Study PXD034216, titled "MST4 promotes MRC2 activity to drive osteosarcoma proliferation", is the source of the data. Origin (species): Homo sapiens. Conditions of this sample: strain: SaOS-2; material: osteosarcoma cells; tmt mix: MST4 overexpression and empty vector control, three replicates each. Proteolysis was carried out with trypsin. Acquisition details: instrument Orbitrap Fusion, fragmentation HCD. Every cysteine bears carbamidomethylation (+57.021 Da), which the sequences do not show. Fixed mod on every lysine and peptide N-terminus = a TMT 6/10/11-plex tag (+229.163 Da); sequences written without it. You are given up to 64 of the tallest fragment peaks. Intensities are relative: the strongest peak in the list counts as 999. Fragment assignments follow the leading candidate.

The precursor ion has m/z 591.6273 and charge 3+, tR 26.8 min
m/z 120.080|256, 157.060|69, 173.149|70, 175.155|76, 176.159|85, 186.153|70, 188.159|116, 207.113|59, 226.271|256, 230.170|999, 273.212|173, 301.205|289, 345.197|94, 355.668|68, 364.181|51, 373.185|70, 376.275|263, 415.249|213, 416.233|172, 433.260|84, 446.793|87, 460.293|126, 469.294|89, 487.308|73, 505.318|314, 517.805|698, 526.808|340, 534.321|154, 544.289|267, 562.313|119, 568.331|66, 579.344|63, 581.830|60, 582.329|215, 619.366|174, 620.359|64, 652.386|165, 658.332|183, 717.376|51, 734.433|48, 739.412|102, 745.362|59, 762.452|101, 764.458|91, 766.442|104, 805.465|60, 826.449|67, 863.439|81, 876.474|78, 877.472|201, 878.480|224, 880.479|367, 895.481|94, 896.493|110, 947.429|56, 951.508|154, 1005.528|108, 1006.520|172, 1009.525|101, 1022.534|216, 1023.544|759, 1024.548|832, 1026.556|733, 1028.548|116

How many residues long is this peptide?
12 residues long.

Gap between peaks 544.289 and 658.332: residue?
The observed gap, 114.043, agrees with the residue mass of asparagine (N), 114.043.

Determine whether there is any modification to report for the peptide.
No.

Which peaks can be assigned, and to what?
376.275 [y1 +K]; 505.318 [y2 +E]; 652.386 [y3 +F]; 739.412 [y4 +S]; 826.449 [y5 +S]; 345.197 [b1 +D]; 416.233 [b2 +A]; 544.289 [b3 +Q]; 658.332 [b4 +N]; 745.362 [b5 +S]; 947.429 [b7 +SD]; 487.308 [y2-H2O]; 717.376 [a5]; 120.080 [imm(F)]; 230.170 [intact tag]

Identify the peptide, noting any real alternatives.
DAQNSSDSSFEK (prob. 0.99)